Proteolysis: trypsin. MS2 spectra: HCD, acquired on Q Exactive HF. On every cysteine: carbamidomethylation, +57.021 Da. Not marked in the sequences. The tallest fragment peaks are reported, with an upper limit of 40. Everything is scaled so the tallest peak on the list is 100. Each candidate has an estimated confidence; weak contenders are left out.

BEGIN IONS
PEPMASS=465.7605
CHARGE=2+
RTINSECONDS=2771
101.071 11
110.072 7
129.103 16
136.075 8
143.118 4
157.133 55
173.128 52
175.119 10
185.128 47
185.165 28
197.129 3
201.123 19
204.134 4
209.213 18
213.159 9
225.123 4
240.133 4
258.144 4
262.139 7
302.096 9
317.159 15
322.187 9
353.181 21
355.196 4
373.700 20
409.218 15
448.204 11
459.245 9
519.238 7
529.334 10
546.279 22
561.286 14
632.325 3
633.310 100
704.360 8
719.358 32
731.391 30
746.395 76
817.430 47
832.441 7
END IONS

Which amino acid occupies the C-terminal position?
Residue: arginine (R).

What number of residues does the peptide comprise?
Length: 8 residues.

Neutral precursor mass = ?
In daltons, 929.506, from (m/z − 1.00728) × 2.

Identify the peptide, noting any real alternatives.
IAISSHFR
Estimated confidence: high

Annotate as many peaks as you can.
{"175.12": "y_1", "322.19": "y_2", "459.25": "y_3", "546.28": "y_4", "633.31": "y_5", "317.16": "y_5²⁺", "746.40": "y_6", "373.70": "y_6²⁺", "817.43": "y_7", "409.22": "y_7²⁺", "185.13": "b_2", "157.13": "a_2", "173.13": "int IS-CO", "201.12": "int IS", "110.07": "immonium H"}
Likely co-fragmented peptide: VLSIAEDGK (2+), giving y_2 204.13, b_2 213.16, y_4 448.20, y_5 519.24, y_6 632.33, y_7 719.36, y_8 832.44